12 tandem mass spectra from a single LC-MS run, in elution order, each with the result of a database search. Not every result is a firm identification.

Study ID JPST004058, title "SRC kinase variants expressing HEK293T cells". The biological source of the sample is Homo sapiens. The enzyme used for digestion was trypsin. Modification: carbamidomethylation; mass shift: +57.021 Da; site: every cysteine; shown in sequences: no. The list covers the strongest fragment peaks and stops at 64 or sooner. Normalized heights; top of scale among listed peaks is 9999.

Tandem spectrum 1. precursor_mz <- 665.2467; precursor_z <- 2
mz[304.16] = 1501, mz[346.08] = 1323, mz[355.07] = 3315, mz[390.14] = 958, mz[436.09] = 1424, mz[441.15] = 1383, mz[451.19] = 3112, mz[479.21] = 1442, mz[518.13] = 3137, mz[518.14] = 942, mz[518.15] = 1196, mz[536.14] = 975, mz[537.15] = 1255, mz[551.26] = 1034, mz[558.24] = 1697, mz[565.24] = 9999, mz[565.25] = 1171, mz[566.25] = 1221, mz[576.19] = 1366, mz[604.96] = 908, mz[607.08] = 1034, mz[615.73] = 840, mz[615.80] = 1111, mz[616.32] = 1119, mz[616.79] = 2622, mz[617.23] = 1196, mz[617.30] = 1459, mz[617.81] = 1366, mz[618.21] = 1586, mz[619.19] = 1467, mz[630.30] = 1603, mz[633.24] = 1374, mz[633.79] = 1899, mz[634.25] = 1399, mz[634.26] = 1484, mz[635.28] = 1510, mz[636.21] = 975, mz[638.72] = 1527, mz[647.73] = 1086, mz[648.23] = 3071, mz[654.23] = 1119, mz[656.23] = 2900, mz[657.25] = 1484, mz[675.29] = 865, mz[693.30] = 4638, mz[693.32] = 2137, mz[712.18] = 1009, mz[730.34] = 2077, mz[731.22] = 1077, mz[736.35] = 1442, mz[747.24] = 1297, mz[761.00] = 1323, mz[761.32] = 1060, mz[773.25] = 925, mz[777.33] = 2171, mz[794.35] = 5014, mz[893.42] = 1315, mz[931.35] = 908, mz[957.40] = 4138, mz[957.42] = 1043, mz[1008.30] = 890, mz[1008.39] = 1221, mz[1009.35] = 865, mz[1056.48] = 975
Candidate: EY(ph)YTQNM(ox)ER, 0.98
Calculated mass: 1328.4744 Da; Share of listed intensity explained: 45%; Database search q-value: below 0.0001; From protein: Pre-mRNA-splicing factor RBM22 (RBM22, Q9NW64); Protein's organism: Homo sapiens; Neutral mass: 1328.479 Da
Assigned peaks:
- 304.16: y2
- 355.07: b2-H2O
- 451.19: y3
- 479.21: y7++
- 518.13: b3-H2O
- 536.14: b3
- 565.24: y4
- 619.19: b4-H2O
- 636.21: int. Y(ph)YTQ
- 656.23: precursor-H2O++
- 675.29: y5-H2O
- 693.30: y5
- 730.34: y6-CH4SO
- 747.24: b5-H2O
- 777.33: y6-NH3
- 794.35: y6
- 957.40: y7
- 1008.30: b7-H2O

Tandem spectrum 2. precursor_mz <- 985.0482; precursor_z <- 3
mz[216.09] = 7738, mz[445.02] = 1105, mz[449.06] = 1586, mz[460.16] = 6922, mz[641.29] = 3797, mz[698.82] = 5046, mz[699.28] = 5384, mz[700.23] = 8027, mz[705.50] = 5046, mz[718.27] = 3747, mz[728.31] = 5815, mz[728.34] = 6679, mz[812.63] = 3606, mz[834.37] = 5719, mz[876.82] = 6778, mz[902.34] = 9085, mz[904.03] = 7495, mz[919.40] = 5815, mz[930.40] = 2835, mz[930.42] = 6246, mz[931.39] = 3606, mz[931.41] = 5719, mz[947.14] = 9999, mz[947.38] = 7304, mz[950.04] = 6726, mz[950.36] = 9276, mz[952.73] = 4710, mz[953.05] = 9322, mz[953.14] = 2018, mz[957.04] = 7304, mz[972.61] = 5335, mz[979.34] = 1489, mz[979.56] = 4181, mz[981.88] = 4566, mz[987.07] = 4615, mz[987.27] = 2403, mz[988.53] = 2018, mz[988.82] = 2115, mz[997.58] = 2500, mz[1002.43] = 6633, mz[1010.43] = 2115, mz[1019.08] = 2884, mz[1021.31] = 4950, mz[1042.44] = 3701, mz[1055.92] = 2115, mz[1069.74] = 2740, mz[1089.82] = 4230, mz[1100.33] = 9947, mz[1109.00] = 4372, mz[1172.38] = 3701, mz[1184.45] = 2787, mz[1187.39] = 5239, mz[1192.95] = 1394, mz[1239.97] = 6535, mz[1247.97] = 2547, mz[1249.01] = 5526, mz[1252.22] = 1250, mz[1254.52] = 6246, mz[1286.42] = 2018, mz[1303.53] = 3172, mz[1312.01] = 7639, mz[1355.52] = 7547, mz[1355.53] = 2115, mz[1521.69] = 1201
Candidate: DQSEQETS(ph)DADQHVTSNASDSESSYR, 0.40 / DQSEQET(ph)SDADQHVTSNASDSESSYR, 0.20 / DQSEQETSDADQHVTSNAS(ph)DSESSYR, 0.15 / DQSEQETSDADQHVTS(ph)NASDSESSYR, 0.10
The site of the modification is ambiguous.
Neutral mass: 2952.123 Da
Assigned peaks (best match):
- 460.16: b4
- 641.29: y5
- 700.23: b6-NH3
- 728.31: y6
- 834.37: y15++
- 1100.33: b9
- 1286.42: b11
- 1303.53: y12
- 1312.01: y23++
- 1355.52: y24++

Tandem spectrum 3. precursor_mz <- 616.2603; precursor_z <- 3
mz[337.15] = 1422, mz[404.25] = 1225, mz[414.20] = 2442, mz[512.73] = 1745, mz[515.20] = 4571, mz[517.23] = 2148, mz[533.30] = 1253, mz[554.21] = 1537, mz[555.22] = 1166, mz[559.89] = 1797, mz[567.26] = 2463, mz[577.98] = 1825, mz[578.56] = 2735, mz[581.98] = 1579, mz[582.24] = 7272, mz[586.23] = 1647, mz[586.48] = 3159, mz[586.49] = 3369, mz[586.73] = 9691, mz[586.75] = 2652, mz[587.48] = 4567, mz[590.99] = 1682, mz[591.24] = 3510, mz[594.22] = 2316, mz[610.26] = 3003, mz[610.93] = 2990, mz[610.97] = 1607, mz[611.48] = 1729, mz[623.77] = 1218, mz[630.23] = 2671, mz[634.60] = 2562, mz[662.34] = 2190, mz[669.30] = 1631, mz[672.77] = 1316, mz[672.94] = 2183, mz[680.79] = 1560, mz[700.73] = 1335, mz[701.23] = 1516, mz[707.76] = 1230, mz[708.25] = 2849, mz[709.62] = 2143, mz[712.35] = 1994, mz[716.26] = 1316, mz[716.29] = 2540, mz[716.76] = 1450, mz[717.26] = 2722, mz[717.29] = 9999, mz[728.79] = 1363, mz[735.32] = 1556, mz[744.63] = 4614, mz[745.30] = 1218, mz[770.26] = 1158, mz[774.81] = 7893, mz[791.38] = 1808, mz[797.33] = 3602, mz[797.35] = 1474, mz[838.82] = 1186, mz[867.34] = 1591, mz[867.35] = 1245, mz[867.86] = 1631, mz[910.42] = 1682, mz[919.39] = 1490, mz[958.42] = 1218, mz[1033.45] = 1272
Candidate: LGQDPY(ph)RLGHDPY(ph)R, 0.90
Calculated mass: 1845.7601 Da; Share of listed intensity explained: 24%; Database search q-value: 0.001; From protein: Protein SON (SON, P18583); Protein's organism: Homo sapiens; Neutral mass: 1845.759 Da
Assigned peaks:
- 414.20: b4
- 515.20: y3
- 578.56: y13+++
- 610.26: precursor-H2O+++
- 630.23: y4
- 717.29: y10++
- 774.81: y11++
- 867.35: y13++
- 867.86: y13++ isotope
- 919.39: y7-H2O

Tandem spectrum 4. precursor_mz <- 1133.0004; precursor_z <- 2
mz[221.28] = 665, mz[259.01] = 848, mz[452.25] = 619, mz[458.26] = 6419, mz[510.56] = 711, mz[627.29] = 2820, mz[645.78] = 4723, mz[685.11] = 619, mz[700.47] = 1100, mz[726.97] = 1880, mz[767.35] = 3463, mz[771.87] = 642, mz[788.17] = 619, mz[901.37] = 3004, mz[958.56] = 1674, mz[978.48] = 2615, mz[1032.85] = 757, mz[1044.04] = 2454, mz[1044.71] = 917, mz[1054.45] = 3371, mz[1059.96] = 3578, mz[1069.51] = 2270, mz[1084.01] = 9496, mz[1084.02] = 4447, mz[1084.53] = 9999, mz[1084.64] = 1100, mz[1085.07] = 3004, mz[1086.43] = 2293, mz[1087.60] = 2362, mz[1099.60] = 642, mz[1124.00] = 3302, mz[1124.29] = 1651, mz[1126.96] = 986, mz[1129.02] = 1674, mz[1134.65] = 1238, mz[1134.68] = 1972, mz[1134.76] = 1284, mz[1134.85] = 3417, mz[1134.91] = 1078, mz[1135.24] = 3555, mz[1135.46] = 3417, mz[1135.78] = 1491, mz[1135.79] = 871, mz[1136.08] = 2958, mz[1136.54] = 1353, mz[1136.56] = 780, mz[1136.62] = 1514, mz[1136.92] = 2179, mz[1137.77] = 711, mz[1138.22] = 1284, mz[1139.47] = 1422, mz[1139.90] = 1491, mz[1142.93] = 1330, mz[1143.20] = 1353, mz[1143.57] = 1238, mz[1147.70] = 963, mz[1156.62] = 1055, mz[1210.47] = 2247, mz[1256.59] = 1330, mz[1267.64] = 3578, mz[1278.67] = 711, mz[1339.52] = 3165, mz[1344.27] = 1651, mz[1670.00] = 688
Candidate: S(ph)LKESEQES(ph)EEEILAQKK, 0.55 / SLKES(ph)EQES(ph)EEEILAQKK, 0.25 / S(ph)LKES(ph)EQESEEEILAQKK, 0.10
The site of the modification is ambiguous.
From protein: HIRA-interacting protein 3 (HIRIP3, Q9BW71); Protein's organism: Homo sapiens; Neutral mass: 2263.986 Da
Assigned peaks (best match):
- 700.47: y6
- 958.56: y8
- 1059.96: b17++
- 1084.01: precursor-H3PO4++
- 1087.60: y9
- 1124.00: precursor-H2O++
- 1156.62: y10-H3PO4

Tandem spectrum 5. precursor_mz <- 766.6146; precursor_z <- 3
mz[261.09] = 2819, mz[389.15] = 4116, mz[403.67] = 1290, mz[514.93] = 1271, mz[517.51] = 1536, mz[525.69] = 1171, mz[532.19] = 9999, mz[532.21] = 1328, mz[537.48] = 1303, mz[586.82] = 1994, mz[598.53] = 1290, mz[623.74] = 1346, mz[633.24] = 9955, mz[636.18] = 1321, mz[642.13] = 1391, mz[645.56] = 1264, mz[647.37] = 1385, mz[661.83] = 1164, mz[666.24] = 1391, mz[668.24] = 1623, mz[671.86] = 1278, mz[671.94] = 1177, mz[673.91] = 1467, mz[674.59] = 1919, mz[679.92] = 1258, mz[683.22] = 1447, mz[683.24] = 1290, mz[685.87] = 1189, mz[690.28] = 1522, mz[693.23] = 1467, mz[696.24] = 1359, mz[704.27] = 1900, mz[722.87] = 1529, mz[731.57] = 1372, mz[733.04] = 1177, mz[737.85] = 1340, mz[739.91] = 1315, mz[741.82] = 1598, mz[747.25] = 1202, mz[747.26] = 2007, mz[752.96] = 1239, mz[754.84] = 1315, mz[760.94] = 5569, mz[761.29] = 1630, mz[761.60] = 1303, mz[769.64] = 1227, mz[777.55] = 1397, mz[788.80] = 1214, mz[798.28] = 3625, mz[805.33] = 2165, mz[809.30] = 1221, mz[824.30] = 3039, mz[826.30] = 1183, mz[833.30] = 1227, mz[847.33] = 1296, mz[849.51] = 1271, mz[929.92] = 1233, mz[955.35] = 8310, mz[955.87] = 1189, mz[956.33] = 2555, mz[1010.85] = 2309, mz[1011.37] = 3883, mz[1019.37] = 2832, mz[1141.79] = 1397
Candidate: MEQPFYHDDSY(ph)TATGY(ph)GR, 0.55 / MEQPFY(ph)HDDSYTATGY(ph)GR, 0.30 / MEQPFYHDDS(ph)YTATGY(ph)GR, 0.05
The site of the modification is ambiguous.
From protein: Transcription factor JunB (JUNB, P17275); Protein's organism: Homo sapiens; Neutral mass: 2296.822 Da
Assigned peaks (best match):
- 261.09: b2
- 389.15: b3
- 532.19: y4
- 633.24: y5
- 679.92: y16+++
- 683.22: y11++
- 704.27: y6
- 747.26: b11++
- 760.94: precursor-NH3+++
- 805.33: y7
- 824.30: b13-H2O++
- 833.30: b13++
- 955.35: y15++
- 1010.85: y16-NH3++
- 1019.37: y16++

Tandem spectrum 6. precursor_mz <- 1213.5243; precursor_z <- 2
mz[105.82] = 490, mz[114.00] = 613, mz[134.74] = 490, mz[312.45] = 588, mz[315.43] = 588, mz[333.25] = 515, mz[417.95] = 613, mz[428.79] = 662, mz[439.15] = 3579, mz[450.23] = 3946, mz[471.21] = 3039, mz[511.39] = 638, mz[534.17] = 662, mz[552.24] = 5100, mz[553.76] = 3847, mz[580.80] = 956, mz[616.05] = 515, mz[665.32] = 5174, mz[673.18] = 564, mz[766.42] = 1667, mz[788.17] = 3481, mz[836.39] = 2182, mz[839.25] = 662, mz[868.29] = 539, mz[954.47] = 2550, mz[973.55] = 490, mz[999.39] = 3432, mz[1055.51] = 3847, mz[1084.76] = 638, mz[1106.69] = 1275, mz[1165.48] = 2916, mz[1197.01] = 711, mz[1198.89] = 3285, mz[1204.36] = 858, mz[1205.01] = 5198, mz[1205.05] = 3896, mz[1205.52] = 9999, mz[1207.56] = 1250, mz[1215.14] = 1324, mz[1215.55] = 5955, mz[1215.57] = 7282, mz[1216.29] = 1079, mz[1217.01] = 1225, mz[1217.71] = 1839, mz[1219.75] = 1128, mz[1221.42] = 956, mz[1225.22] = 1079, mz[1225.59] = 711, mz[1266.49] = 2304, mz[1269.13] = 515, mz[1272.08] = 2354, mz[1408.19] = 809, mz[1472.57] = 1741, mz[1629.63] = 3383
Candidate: HGDEIITSTTSNYETQTFSS(ph)K, 0.40 / HGDEIITSTTSNYETQTFS(ph)SK, 0.30 / HGDEIITSTTSNY(ph)ETQTFSSK, 0.10
The site of the modification is ambiguous.
From protein: Pre-mRNA-processing-splicing factor 8 (PRPF8, Q6P2Q9); Protein's organism: Homo sapiens; Neutral mass: 2425.034 Da
Assigned peaks (best match):
- 439.15: b4
- 450.23: y4-H3PO4
- 552.24: b5
- 665.32: b6
- 954.47: b9
- 1055.51: b10
- 1205.01: precursor-NH3++
- 1205.52: precursor-NH3++ isotope
- 1266.49: y10-H2O
- 1472.57: y12

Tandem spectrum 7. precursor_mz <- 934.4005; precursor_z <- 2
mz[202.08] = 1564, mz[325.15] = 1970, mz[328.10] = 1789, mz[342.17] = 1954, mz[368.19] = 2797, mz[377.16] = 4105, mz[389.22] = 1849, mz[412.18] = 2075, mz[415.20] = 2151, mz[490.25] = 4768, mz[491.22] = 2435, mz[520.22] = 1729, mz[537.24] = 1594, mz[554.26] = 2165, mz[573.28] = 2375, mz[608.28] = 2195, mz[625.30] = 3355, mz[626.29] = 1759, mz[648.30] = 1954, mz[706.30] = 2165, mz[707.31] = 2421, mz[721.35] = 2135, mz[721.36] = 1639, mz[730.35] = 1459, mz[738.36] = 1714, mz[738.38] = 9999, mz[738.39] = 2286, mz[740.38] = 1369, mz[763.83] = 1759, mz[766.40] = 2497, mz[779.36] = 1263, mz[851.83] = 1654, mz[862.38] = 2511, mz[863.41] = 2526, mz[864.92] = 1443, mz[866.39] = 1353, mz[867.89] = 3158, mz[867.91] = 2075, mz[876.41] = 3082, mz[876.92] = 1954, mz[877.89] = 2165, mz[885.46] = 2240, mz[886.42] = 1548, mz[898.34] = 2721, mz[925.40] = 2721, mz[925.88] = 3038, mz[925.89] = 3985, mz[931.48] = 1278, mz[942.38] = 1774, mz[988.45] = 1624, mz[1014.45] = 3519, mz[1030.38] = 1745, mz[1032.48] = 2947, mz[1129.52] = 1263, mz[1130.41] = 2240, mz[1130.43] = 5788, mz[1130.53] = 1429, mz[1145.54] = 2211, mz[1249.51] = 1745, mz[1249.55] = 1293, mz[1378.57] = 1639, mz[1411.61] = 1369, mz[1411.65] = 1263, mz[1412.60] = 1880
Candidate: GGIDNPAITS(ph)DQELDDK, 0.80 / GGIDNPAIT(ph)SDQELDDK, 0.15
The site of the modification is ambiguous.
From protein: Rho GTPase-activating protein 5 (ARHGAP5, Q13017); Protein's organism: Homo sapiens; Neutral mass: 1866.786 Da
Assigned peaks (best match):
- 325.15: b4-H2O
- 377.16: y3
- 490.25: y4
- 554.26: b6
- 573.28: y10-H3PO4++
- 608.28: b7-NH3
- 625.30: b7
- 706.30: y12++
- 721.36: b8-NH3
- 738.38: b8
- 862.38: y7
- 925.40: precursor-H2O++
- 925.89: precursor-NH3++
- 1130.43: y9
- 1145.54: y10-H3PO4
- 1249.51: b12
- 1378.57: b13
- 1411.61: y12
- 1412.60: y12 isotope

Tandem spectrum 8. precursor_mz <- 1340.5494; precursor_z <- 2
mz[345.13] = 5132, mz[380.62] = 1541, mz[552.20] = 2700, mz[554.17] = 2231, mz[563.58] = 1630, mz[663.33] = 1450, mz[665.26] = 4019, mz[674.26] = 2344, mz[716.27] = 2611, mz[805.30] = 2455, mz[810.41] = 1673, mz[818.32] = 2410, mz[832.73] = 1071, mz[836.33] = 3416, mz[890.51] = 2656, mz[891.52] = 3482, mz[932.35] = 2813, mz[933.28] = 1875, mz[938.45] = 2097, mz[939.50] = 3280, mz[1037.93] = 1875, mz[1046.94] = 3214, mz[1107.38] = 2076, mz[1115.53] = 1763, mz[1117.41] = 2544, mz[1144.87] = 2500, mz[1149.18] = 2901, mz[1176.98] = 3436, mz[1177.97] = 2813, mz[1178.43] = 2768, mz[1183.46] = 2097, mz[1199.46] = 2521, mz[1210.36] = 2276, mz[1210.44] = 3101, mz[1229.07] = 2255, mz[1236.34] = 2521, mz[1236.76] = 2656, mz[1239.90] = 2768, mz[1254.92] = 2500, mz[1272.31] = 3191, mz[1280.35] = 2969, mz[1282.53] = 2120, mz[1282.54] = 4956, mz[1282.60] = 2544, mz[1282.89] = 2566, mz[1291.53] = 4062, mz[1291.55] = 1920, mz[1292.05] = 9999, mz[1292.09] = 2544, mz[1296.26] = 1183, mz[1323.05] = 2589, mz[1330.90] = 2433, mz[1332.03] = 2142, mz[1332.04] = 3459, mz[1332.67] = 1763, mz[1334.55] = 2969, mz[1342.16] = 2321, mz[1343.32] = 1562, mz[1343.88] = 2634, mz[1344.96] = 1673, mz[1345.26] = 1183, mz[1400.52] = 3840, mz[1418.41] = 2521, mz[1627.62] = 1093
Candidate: NQSEEQSEASS(ph)EQLDQFTQSAEK, 0.45 / NQSEEQSEAS(ph)SEQLDQFTQSAEK, 0.35 / NQSEEQS(ph)EASSEQLDQFTQSAEK, 0.05
The site of the modification is ambiguous.
From protein: Soluble lamin-associated protein of 75 kDa (FAM169A, Q9Y6X4); Protein's organism: Homo sapiens; Neutral mass: 2679.084 Da
Assigned peaks (best match):
- 663.33: y6
- 810.41: y7
- 932.35: b8
- 938.45: y8
- 1037.93: y18-H2O++
- 1046.94: y18++
- 1291.55: precursor-H3PO4++
- 1332.04: precursor-NH3++
- 1627.62: b14

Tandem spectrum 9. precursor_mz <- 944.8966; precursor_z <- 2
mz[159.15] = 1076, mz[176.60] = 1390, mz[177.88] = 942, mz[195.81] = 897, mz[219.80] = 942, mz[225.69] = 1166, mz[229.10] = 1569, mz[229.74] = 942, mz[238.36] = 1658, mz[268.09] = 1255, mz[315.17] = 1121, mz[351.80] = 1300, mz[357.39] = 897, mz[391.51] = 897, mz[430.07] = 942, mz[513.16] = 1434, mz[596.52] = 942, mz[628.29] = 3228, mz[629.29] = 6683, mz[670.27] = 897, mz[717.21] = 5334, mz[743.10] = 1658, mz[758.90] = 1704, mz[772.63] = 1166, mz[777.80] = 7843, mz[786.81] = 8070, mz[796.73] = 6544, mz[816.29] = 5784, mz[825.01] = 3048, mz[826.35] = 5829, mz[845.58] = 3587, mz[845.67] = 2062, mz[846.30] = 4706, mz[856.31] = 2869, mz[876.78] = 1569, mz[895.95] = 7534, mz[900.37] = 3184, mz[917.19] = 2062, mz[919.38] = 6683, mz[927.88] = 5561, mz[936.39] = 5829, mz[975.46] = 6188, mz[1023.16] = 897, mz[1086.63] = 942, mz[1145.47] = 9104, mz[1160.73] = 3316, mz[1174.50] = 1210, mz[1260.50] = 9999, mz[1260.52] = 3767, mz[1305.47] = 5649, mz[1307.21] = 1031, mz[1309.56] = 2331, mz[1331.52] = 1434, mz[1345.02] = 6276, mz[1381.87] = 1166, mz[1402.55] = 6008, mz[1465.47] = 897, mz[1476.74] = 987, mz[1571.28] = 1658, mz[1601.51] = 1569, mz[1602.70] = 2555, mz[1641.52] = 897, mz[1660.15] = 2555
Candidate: WLEEADSSSGS(ph)PTSIDK, 0.25 / WLEEADSSSGSPTS(ph)IDK, 0.15 / WLEEADSSSGSPT(ph)SIDK, 0.10
The site of the modification is ambiguous.
Neutral mass: 1887.779 Da
Assigned peaks (best match):
- 629.29: b5
- 786.81: y15-NH3++
- 900.37: b8-H2O
- 936.39: precursor-NH3++
- 1145.47: y11
- 1260.50: y12
- 1331.52: y13

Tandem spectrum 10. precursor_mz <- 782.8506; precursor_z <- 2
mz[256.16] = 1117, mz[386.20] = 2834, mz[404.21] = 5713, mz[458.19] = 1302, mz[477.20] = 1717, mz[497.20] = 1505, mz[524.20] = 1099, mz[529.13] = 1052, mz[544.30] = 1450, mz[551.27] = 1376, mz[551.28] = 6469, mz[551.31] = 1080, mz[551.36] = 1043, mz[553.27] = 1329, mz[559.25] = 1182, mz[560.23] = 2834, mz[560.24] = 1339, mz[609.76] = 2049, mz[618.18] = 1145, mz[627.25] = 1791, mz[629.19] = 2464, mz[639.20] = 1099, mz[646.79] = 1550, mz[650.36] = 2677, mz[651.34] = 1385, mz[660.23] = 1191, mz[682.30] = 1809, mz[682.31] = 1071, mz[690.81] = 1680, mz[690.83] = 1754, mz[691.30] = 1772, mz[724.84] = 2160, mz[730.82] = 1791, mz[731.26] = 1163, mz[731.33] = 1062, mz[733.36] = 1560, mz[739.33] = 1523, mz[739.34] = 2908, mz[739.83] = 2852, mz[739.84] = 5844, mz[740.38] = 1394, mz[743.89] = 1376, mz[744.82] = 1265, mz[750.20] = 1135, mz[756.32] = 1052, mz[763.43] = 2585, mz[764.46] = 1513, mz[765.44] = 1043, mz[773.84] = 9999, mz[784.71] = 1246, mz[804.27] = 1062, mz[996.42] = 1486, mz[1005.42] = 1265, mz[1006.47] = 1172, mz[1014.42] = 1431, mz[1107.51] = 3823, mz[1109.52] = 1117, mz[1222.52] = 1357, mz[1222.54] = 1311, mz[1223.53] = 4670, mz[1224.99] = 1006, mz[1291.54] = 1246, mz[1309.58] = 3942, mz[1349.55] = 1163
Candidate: SPASDTY(ph)IVFGEAK, 0.99
Calculated mass: 1563.6858 Da; Share of listed intensity explained: 41%; From protein: Nascent polypeptide-associated complex subunit alpha (NACA, Q13765); Protein's organism: Homo sapiens; Neutral mass: 1563.687 Da
Assigned peaks:
- 386.20: y4-H2O
- 404.21: y4
- 458.19: b5
- 551.28: y5
- 650.36: y6
- 682.30: y12-NH3++
- 690.81: y12++
- 730.82: y13-NH3++
- 739.33: y13++
- 763.43: y7
- 773.84: precursor-H2O++
- 996.42: b9-H2O
- 1006.47: y8
- 1014.42: b9
- 1107.51: y9
- 1222.54: y10
- 1291.54: y11-H2O
- 1309.58: y11

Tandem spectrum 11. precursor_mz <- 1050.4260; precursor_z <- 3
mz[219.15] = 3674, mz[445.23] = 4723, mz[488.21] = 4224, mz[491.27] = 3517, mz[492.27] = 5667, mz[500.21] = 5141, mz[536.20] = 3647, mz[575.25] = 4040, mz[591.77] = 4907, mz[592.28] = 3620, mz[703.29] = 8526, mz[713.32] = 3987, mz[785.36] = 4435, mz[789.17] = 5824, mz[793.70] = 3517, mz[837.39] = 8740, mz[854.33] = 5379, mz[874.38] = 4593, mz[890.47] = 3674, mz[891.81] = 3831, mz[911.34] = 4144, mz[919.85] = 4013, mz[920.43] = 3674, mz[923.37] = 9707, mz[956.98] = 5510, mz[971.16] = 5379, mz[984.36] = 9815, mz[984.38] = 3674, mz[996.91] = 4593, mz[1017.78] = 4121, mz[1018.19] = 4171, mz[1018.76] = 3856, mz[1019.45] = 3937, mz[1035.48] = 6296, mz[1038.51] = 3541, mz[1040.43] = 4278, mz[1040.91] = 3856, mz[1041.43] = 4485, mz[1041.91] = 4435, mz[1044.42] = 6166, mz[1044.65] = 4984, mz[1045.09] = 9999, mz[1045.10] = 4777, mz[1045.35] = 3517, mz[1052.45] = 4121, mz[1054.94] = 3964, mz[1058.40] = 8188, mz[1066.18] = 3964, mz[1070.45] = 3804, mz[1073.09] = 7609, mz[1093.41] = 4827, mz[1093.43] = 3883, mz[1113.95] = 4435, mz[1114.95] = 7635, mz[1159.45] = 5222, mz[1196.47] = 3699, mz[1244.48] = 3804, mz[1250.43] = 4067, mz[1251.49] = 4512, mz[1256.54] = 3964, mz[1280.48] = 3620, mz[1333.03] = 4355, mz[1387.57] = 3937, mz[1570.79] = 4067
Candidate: EGTQASEGY(ph)FSQSQEEEFAQSEELCAK, 0.20 / EGTQASEGYFSQSQEEEFAQS(ph)EELCAK, 0.15 / EGTQASEGYFSQS(ph)QEEEFAQSEELCAK, 0.15 / EGTQASEGYFS(ph)QSQEEEFAQSEELCAK, 0.05
The site of the modification is ambiguous.
Neutral mass: 3148.256 Da
Assigned peaks (best match):
- 491.27: y4
- 591.77: y10++
- 703.29: b7
- 1017.78: precursor-H3PO4+++
- 1035.48: y9
- 1044.42: precursor-H2O+++

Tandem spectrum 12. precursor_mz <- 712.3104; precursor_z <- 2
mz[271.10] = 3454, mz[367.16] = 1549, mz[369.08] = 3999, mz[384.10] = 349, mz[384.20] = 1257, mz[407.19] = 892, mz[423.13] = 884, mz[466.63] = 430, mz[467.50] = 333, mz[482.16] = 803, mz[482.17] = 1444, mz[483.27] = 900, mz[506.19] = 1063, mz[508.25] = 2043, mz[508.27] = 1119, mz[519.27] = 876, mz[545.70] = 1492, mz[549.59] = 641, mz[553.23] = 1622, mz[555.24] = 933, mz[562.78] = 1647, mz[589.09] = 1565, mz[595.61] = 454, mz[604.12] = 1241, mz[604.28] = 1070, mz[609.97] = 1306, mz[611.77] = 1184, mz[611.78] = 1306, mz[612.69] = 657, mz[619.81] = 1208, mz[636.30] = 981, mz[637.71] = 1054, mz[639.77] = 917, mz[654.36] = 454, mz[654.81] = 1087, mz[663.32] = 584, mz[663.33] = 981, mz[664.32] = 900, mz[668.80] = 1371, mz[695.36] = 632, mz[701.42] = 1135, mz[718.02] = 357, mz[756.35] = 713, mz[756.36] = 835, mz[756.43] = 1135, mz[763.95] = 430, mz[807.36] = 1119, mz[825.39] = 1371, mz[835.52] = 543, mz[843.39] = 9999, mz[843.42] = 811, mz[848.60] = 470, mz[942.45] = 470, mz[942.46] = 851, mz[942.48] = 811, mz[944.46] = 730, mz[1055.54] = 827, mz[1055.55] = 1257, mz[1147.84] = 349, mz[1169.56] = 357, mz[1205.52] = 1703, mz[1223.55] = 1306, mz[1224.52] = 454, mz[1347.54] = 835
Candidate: SNS(ph)LVSTFTMEK, 0.95
Calculated mass: 1422.6102 Da; Share of listed intensity explained: 48%; From protein: Pleckstrin homology domain-containing family A member 1 (PLEKHA1, Q9HB21); Protein's organism: Homo sapiens; Neutral mass: 1422.606 Da
Assigned peaks:
- 271.10: b3-H3PO4
- 369.08: b3
- 384.20: b4-H3PO4
- 407.19: y3
- 482.17: b4
- 508.25: y4
- 519.27: y9-H2O++
- 562.78: y10-H3PO4++
- 611.77: y10++
- 619.81: y11-H3PO4++
- 663.33: precursor-H3PO4++
- 668.80: y11++
- 756.36: y6
- 825.39: y7-H2O
- 843.39: y7
- 942.46: y8
- 1055.55: y9
- 1205.52: y10-NH3